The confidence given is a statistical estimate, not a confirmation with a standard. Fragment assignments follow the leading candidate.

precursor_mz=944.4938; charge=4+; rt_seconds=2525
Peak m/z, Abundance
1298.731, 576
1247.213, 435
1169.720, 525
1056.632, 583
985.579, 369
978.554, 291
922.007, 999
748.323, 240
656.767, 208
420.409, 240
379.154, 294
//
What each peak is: 985.579 [y9], 1056.632 [y10 +A], 1169.720 [y11 +I], 1298.731 [y12 +E], 922.007 [y18++], 978.554 [y19++ +I], 1247.213 [y24++], 379.154 [b4]
Proposed peptide: GGYTISDDSSGNKPDVILIGTGSELEIAAQAAEVLRK
Probability: 0.60
Runners-up: none

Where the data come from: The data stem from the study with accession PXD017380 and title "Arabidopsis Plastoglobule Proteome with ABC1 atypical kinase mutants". The analysed material came from Arabidopsis thaliana. Digestion was done with trypsin. Instrument of acquisition: Q Exactive.